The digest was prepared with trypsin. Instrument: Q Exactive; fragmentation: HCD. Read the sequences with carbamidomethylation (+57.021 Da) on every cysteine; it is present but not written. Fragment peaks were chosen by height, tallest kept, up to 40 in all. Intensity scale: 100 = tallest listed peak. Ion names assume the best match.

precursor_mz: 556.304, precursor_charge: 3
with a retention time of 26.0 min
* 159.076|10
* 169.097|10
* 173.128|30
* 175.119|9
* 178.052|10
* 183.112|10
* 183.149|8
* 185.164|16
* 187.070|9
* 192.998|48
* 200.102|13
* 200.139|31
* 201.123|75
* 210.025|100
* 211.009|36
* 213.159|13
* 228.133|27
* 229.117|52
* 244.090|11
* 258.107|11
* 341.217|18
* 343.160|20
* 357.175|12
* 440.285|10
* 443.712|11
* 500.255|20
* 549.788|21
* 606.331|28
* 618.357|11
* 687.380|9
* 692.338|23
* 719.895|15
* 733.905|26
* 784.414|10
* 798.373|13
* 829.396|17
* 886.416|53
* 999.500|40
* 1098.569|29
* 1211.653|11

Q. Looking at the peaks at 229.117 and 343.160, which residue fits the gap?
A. Gap of 114.043 observed, consistent with residue mass 114.043 for asparagine (N).

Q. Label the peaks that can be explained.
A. {"y7": 692.34, "y8": 829.40, "y9": 886.42, "y9++": 443.71, "y10": 999.50, "y10++": 500.26, "y11": 1098.57, "y11++": 549.79, "y12": 1211.65, "y12++": 606.33, "y14++": 719.90, "y15++": 784.41, "b2": 229.12, "b3": 343.16, "a2": 201.12, "internal SA": 159.08, "internal IV-CO": 185.16, "internal NI-CO": 200.14, "internal IV": 213.16, "internal NI": 228.13, "internal EN": 244.09, "internal NII": 341.22, "internal ENI": 357.18, "internal NIIV": 440.29}

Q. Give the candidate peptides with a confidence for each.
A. VENIIVIGHSACGGIK
Est. probability: 0.85
Also possible: VENILVIGHSACGGIK (0.15)

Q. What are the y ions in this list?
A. y7, y8, y9, y10, y11, y12, y14 and y15.